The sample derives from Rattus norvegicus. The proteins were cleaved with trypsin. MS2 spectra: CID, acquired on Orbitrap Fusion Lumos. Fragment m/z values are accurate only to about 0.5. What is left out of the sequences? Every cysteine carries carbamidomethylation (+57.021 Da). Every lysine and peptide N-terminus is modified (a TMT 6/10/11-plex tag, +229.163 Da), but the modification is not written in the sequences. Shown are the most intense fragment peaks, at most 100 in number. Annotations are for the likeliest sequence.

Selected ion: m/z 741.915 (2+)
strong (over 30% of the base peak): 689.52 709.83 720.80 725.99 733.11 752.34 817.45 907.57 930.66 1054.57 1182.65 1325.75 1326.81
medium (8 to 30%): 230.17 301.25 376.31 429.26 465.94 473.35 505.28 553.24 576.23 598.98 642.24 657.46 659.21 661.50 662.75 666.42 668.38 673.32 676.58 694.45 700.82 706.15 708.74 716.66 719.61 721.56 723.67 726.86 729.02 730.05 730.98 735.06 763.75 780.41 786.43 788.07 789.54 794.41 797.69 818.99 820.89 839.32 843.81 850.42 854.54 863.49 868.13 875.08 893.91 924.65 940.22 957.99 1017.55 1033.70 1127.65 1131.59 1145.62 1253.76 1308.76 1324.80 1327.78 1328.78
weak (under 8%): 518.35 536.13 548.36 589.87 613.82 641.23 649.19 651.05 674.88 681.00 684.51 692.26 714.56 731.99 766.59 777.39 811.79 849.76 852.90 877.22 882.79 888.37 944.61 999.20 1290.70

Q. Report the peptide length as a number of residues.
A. Its length is 10 residues.

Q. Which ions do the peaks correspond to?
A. y4 (553.24), y5 +L (666.42), y6 +Q (794.41), y7 +L (907.57), y8 +F (1054.57), y9 +Q (1182.65), b1 +A (301.25), b2 +Q (429.26), b3 +F (576.23), b4 +L (689.52), b5 +Q (817.45), b6 +L (930.66), b7 +S (1017.55), b8 +Q (1145.62), b9 +Y (1308.76), y6-NH3 (777.39), b8-H2O (1127.65), b9-H2O (1290.70), a3 (548.36), a4 (661.50), precursor-H2O^2+ (733.11)

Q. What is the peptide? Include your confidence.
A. AQFLQLSQYR
Assignment confidence: firm, 99%

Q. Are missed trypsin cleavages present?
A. No.